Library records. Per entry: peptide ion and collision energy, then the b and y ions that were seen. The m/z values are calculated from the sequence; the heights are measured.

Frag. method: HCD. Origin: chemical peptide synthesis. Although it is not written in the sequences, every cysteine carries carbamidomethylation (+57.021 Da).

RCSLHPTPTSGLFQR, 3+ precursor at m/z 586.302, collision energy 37
<peaks>
* 159.073/2 <b_2++>
* 175.119/25 <y_1+>
* 303.178/5 <y_2+>
* 327.661/29 <b_5++>
* 376.187/4 <b_6++>
* 404.171/5 <b_3+>
* 426.711/7 <b_7++>
* 450.246/6 <y_3+>
* 453.246/10 <y_8++>
* 517.255/47 <b_4+>
* 620.352/7 <y_5+>
* 654.314/97 <b_5+>
* 707.383/25 <y_6+>
* 808.431/32 <y_7+>
* 905.484/100 <y_8+>
* 1006.532/9 <y_9+>
* 1103.584/12 <y_10+>
</peaks>

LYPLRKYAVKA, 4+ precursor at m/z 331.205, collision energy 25
<peaks>
* 218.150/9 <y_2+>
* 276.163/1 <y_5++>
* 277.155/2 <b_2+>
* 317.218/2 <y_3+>
* 349.222/100 <y_9+++>
* 388.255/4 <y_4+>
* 403.577/25 <y_10+++>
* 418.261/3 <y_7++>
* 474.803/23 <y_8++>
* 523.329/54 <y_9++>
* 551.319/1 <y_5+>
</peaks>

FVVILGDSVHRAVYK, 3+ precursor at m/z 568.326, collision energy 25
<peaks>
* 147.113/3 <y_1+>
* 205.126/1 <y_3++>
* 247.144/23 <b_2+>
* 310.176/2 <y_2+>
* 346.213/7 <b_3+>
* 459.297/3 <b_4+>
* 480.275/2 <y_8++>
* 480.282/2 <y_4+>
* 537.788/1 <y_9++>
* 566.299/18 <y_10++>
* 572.381/1 <b_5+>
* 622.841/27 <y_11++>
* 636.383/1 <y_5+>
* 679.383/34 <y_12++>
* 728.917/100 <y_13++>
* 773.442/1 <y_6+>
* 778.451/5 <y_14++>
* 959.542/1 <y_8+>
* 1131.591/1 <y_10+>
* 1244.675/1 <y_11+>
</peaks>

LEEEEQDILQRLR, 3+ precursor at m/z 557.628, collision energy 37
<peaks>
* 175.119/18 <y_1+>
* 243.134/21 <b_2+>
* 286.685/2 <y_4++>
* 288.203/7 <y_2+>
* 343.227/5 <y_5++>
* 372.177/2 <b_3+>
* 399.769/53 <y_6++>
* 444.304/2 <y_3+>
* 457.283/9 <y_7++>
* 521.312/24 <y_8++>
* 572.363/3 <y_4+>
* 585.833/29 <y_9++>
* 650.354/38 <y_10++>
* 685.447/3 <y_5+>
* 714.876/100 <y_11++>
* 779.397/60 <y_12++>
* 798.531/5 <y_6+>
* 913.558/2 <y_7+>
* 1041.616/1 <y_8+>
</peaks>

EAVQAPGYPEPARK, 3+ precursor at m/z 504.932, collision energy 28
<peaks>
* 147.113/1 <y_1+>
* 201.087/18 <b_2+>
* 236.156/5 <y_4++>
* 300.155/3 <b_3+>
* 303.214/1 <y_2+>
* 349.203/26 <y_6++>
* 374.251/1 <y_3+>
* 428.214/2 <b_4+>
* 430.735/5 <y_7++>
* 459.246/3 <y_8++>
* 471.304/31 <y_4+>
* 499.251/7 <b_5+>
* 507.772/100 <y_9++>
* 543.291/56 <y_10++>
* 596.304/1 <b_6+>
* 600.346/5 <y_5+>
* 607.320/18 <y_11++>
* 653.325/5 <b_7+>
* 656.854/10 <y_12++>
* 692.373/2 <y_13++>
* 697.399/64 <y_6+>
* 816.389/3 <b_8+>
* 860.462/2 <y_7+>
* 917.484/5 <y_8+>
* 1014.537/12 <y_9+>
* 1085.574/2 <y_10+>
</peaks>

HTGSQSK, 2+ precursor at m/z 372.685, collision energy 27
<peaks>
* 147.113/32 <y_1+>
* 225.121/1 <y_4++>
* 234.145/42 <y_2+>
* 239.114/51 <b_2+>
* 296.135/3 <b_3+>
* 362.203/5 <y_3+>
* 383.167/9 <b_4+>
* 449.235/9 <y_4+>
* 506.257/58 <y_5+>
* 511.226/18 <b_5+>
* 598.258/14 <b_6+>
* 607.305/100 <y_6+>
</peaks>

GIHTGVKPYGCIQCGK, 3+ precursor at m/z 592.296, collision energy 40
<peaks>
* 147.113/43 <y_1+>
* 171.113/13 <b_2+>
* 204.134/60 <y_2+>
* 308.172/67 <b_3+>
* 364.165/100 <y_3+>
* 409.219/13 <b_4+>
* 466.241/22 <b_5+>
* 492.223/38 <y_4+>
* 493.215/12 <y_8++>
* 541.742/13 <y_9++>
* 565.309/22 <b_6+>
* 605.308/32 <y_5+>
* 605.789/14 <y_10++>
* 734.358/8 <y_13++>
* 765.338/15 <y_6+>
* 822.360/62 <y_7+>
* 985.423/38 <y_8+>
* 1082.476/64 <y_9+>
</peaks>

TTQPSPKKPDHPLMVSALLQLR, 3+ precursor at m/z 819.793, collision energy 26
<peaks>
* 175.119/27 <y_1+>
* 203.103/10 <b_2+>
* 609.317/35 <b_11++>
* 620.876/26 <y_11++>
* 642.430/15 <y_5+>
* 689.405/27 <y_12++>
* 714.386/25 <b_13++>
* 779.906/30 <b_14++>
* 800.499/44 <y_7+>
* 829.440/36 <b_15++>
* 899.567/18 <y_8+>
* 908.475/13 <b_17++>
* 972.067/15 <y_17++>
* 1015.583/22 <y_18++>
* 1030.608/37 <y_9+>
* 1064.109/100 <y_19++>
* 1080.568/15 <b_10+>
* 1128.138/10 <y_20++>
* 1217.627/33 <b_11+>
* 1240.745/36 <y_11+>
</peaks>

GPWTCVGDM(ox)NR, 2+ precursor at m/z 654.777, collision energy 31
<peaks>
* 155.081/76 <b_2+>
* 175.119/13 <y_1+>
* 289.162/3 <y_2+>
* 341.161/36 <b_3+>
* 436.197/22 <y_3+>
* 442.208/25 <b_4+>
* 551.224/13 <y_4+>
* 608.246/88 <y_5+>
* 626.266/10 <y_10++>
* 707.314/49 <y_6+>
* 867.345/75 <y_7+>
* 968.392/100 <y_8+>
* 1154.472/37 <y_9+>
</peaks>

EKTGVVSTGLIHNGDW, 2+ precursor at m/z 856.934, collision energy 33
<peaks>
* 205.097/10 <y_1+>
* 258.145/70 <b_2+>
* 320.124/6 <y_2+>
* 359.193/31 <b_3+>
* 377.146/1 <y_3+>
* 416.214/7 <b_4+>
* 491.188/7 <y_4+>
* 515.282/13 <b_5+>
* 611.843/3 <b_12++>
* 614.351/9 <b_6+>
* 628.247/100 <y_5+>
* 668.865/2 <b_13++>
* 697.375/4 <b_14++>
* 701.383/1 <b_7+>
* 741.331/18 <y_6+>
* 754.889/6 <b_15++>
* 792.412/4 <y_15++>
* 802.430/2 <b_8+>
* 854.416/4 <y_7+>
* 859.452/1 <b_9+>
* 911.437/16 <y_8+>
* 972.536/4 <b_10+>
* 1012.485/15 <y_9+>
* 1085.620/4 <b_11+>
* 1099.517/38 <y_10+>
* 1198.585/34 <y_11+>
* 1222.679/4 <b_12+>
* 1297.654/4 <y_12+>
* 1354.675/11 <y_13+>
* 1455.723/16 <y_14+>
</peaks>

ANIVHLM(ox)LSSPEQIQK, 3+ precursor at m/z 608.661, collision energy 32
<peaks>
* 147.113/28 <y_1+>
* 186.087/89 <b_2+>
* 275.171/22 <y_2+>
* 299.171/16 <b_3+>
* 371.708/69 <y_6++>
* 388.255/19 <y_3+>
* 398.213/8 <b_7++>
* 415.224/12 <y_7++>
* 498.271/3 <b_9++>
* 516.314/18 <y_4+>
* 535.299/12 <b_5+>
* 645.357/19 <y_5+>
* 648.383/16 <b_6+>
* 713.872/21 <y_12++>
* 718.864/2 <b_13++>
* 742.409/100 <y_6+>
* 763.406/15 <y_13++>
* 795.418/32 <b_7+>
* 819.948/19 <y_14++>
* 829.441/51 <y_7+>
* 876.969/9 <y_15++>
* 908.502/11 <b_8+>
* 916.473/29 <y_8+>
* 995.534/4 <b_9+>
* 1029.557/13 <y_9+>
* 1082.566/4 <b_10+>
* 1176.593/9 <y_10+>
* 1289.677/7 <y_11+>
</peaks>

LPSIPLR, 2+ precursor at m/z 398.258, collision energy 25
<peaks>
* 175.119/12 <y_1+>
* 211.144/8 <b_2+>
* 298.176/5 <b_3+>
* 341.716/100 <y_6++>
* 385.256/17 <y_3+>
* 498.340/7 <y_4+>
* 585.372/30 <y_5+>
* 682.425/20 <y_6+>
</peaks>

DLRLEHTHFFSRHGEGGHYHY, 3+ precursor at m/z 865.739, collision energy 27
<peaks>
* 319.140/80 <y_2+>
* 482.203/14 <y_3+>
* 575.294/3 <b_9++>
* 627.346/4 <b_5+>
* 733.305/5 <y_6+>
* 770.394/10 <b_12++>
* 797.353/6 <y_13++>
* 865.453/100 <b_7+>
* 931.956/13 <b_15++>
* 988.977/5 <b_17++>
* 1057.507/28 <b_18++>
* 1105.999/5 <y_18++>
* 1139.038/56 <b_19++>
</peaks>

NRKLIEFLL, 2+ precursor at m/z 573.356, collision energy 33
<peaks>
* 132.102/40 <y_1+>
* 245.186/56 <y_2+>
* 256.669/4 <b_4++>
* 271.151/17 <b_2+>
* 313.211/13 <b_5++>
* 377.732/21 <b_6++>
* 399.246/12 <b_3+>
* 451.266/68 <b_7++>
* 507.808/34 <b_8++>
* 512.330/24 <b_4+>
* 754.457/100 <b_6+>
* 901.525/96 <b_7+>
* 1014.609/22 <b_8+>
</peaks>